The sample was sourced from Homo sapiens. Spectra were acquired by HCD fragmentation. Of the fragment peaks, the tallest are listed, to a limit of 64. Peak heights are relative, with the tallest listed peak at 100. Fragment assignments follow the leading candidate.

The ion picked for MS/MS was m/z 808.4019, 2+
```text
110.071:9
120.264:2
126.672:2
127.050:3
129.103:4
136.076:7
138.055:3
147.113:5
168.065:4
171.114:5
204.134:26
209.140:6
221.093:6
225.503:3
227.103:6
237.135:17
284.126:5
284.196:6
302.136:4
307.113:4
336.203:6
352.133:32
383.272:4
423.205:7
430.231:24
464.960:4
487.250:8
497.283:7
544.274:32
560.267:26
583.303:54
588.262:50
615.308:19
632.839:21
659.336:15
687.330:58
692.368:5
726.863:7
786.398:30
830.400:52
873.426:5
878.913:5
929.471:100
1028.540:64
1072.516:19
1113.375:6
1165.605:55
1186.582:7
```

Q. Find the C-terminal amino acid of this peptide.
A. Residue: lysine (K).

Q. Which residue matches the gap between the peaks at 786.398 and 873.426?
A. Observed 87.028, residue mass 87.032, matched to serine (S).

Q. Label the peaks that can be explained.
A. 147.113 (y1), 204.134 (y2), 430.231 (y4), 487.250 (y5), 544.274 (y6), 615.308 (y7), 830.400 (y9), 929.471 (y10), 1028.540 (y11), 1165.605 (y12), 583.303 (y12++), 632.839 (y13++), 726.863 (y15++), 221.093 (b2), 352.133 (b3), 588.262 (b5), 687.330 (b6), 786.398 (b7), 873.426 (b8), 1186.582 (b12), 129.103 (y1-H2O), 560.267 (a5), 659.336 (a6), 209.140 (internal VH-CO), 227.103 (internal PE), 237.135 (internal VH), 284.126 (internal GPE), 336.203 (internal VHV), 110.071 (Imm-H), 136.076 (Imm-Y)

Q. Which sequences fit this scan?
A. YGMVHVVSQAGGPEGK - 99%

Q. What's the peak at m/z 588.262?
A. The peak at m/z 588.262 belongs to b5, i.e. the first 5 residues (YGMVH), charge 1+.

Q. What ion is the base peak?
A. m/z 929.471 is due to y10, that is, the last 10 residues (VSQAGGPEGK), charge 1+.